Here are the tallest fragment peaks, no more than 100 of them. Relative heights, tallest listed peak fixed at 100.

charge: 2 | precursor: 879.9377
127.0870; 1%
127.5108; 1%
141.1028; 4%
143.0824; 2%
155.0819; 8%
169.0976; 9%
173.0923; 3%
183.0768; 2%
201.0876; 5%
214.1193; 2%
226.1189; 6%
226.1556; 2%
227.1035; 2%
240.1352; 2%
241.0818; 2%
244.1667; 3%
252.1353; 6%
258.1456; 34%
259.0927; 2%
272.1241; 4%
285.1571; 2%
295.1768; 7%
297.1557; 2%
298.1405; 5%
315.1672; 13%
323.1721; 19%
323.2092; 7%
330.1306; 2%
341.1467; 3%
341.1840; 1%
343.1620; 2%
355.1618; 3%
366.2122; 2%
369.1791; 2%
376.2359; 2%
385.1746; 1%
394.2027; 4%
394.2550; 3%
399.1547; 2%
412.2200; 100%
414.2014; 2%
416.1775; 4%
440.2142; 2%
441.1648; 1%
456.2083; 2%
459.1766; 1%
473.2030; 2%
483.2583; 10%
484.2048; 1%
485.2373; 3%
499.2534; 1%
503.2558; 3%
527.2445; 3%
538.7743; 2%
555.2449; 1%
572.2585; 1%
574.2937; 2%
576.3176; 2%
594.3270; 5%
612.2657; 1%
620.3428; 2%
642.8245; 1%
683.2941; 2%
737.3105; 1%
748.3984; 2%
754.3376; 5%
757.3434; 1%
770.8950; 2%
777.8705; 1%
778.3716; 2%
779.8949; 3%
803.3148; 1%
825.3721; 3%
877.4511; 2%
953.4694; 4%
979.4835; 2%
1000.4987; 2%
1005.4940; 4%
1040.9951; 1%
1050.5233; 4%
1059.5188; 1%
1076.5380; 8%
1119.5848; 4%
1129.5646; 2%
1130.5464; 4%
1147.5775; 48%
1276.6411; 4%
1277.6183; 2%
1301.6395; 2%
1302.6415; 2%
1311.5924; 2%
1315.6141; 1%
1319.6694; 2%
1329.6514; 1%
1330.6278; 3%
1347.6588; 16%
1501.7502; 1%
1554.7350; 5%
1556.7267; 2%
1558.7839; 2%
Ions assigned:
internal-PG-CO	127.09
internal-AP-CO	141.10
y2-H2O	143.08
internal-PG	155.08
internal-AP	169.10
a2	173.09
b2-H2O	183.08
b2	201.09
internal-APG	226.12
internal-PK	226.16
internal-EP	227.10
y3-H2O	240.14
internal-PGP	252.14
y3	258.15
y4-H2O	297.16
b3	298.14
y4	315.17
internal-APGP	323.17
internal-PPK	323.21
internal-PEQ	355.16
y5	412.22
y6	483.26
internal-PEQE	484.20
b6-H2O	576.32
b6	594.33
internal-PEQEQ	612.27
internal-PPKAPE	620.34
y16-H2O(2+)	770.90
y16(2+)	779.89
b10-H2O	1059.52
a13	1319.67
b13-H2O	1329.65
b13-NH3	1330.63
b13	1347.66
y16	1558.78
Best candidate: AEPPKAPEQEQAAPGPAA 0.85 / AEPPKAPEQQEAAPGPAA 0.05
These differ by one swap of neighbours.
Formula: C76H119N21O27 | Monoisotopic mass: 1757.8584 Da | Precursor error: +1.4 ppm | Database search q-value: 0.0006 | Organism: Homo sapiens | Precursor neutral mass: 1757.861 Da | Residues the ladder does not order: A1-E2, P4-A6, P7-A12, P16-A18

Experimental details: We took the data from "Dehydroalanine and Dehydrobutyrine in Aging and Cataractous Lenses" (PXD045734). The origin of the sample is Homo sapiens. Experimental condition: material: lens fiber cells; extract: urea-insoluble fraction. The peptides result from digestion with trypsin. For these measurements the instrument was Q Exactive and fragmentation was done by HCD.